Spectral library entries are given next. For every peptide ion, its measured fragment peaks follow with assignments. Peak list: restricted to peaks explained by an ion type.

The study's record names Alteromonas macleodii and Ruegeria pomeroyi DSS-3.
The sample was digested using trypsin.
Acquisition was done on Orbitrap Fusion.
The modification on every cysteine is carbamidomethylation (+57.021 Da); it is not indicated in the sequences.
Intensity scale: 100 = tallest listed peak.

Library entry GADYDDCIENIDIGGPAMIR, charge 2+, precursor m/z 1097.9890
175.1187 22 y1
244.0924 27 b3
246.1264 6 int(CI-CO)
251.1021 16 int(DY-CO)
274.1213 5 int(CI)
276.0642 7 int(DC)
279.0972 13 int(DY)
288.2023 13 y2
391.0911 8 int(DDC)
394.1238 17 int(DYD)
419.2429 13 y3
504.1733 8 b5-H2O
509.1504 7 int(DYDD)
522.1816 9 b5
587.3318 19 y5
619.1982 8 b6-H2O
637.2078 7 b6
644.3536 26 y6
684.3493 5 y7-NH3
701.3750 100 y7
779.2286 7 b7-H2O
797.2383 9 b7
814.4587 65 y8
910.3218 7 b8
929.4858 95 y9
1042.5701 29 y10
1156.6122 45 y11
1266.4956 5 b11
1285.6547 74 y12
1398.7394 27 y13
1558.7682 15 y14
1673.8002 14 y15
1788.8234 11 y16
Confidence: 0.99

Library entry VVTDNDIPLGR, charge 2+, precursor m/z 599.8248
171.1490 76 a2
175.1188 20 y1
189.0869 5 int(TD-CO)
199.1439 34 b2
201.1232 5 int(VT)
217.0816 11 int(TD)
232.1402 8 y2
397.2086 7 b4-H2O
425.2517 12 y4-NH3
442.2773 100 y4
446.1512 18 int(TDND)
555.3609 54 y5
670.3874 12 y6
784.4302 29 y7
899.4577 23 y8
983.4824 7 y9-NH3
1000.5048 80 y9
1099.5726 5 y10
Confidence: 0.99

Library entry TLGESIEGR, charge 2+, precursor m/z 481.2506
158.0922 3 y1-NH3
159.0763 2 int(GE-CO)
171.1125 2 int(LG)
173.1282 2 int(SI-CO)
175.1187 5 y1
187.0721 3 int(GE)
187.1438 100 a2
201.1229 1 int(SI)
215.1144 2 y2-NH3
215.1385 14 b2
232.1400 13 y2
254.1495 1 b3-H2O
256.0924 2 int(GES-H2O)
272.1598 4 b3
274.1028 4 int(GES)
344.1552 2 y3-NH3
361.1823 5 y3
387.1867 1 int(LGES)
474.2669 4 y4
561.2981 22 y5
672.3286 1 y6-H2O
690.3402 7 y6
729.3515 4 y7-H2O
730.3417 3 y7-NH3
747.3616 90 y7
860.4461 3 y8
Confidence: 0.99

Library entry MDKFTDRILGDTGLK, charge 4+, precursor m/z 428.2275
201.1224 20 y4-NH3++
260.1964 39 y2
317.2179 88 y3
373.1839 27 int(TDR)
418.2651 100 y4
447.7101 20 b7++
486.7928 17 y9++
533.2939 18 y5
590.3133 30 y6
594.8336 57 y11++
659.3622 23 y12-H2O++
668.3660 86 y12++
Confidence: 0.99

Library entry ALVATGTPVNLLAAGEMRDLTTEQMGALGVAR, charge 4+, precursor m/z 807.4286
157.1333 32 a2
175.1191 19 y1
185.1284 67 b2
185.1642 9 int(LV-CO)
213.1595 11 int(LV)
284.1966 43 b3
311.1709 22 int(PVN)
355.2340 14 b4
402.2455 48 y4
424.2579 17 int(PVNL)
515.3315 25 y5
586.3665 17 y6
596.3390 10 b7-H2O
643.3878 100 y7
774.4279 39 y8
874.9362 10 y16++
902.4814 17 y9
967.9770 35 y18++
1003.4938 30 y19++
1031.5177 14 y10
1037.5974 10 b11
1039.0131 55 y20++
1095.5565 22 y21++
1209.1215 9 y23++
1307.1681 12 y25++
Confidence: 0.99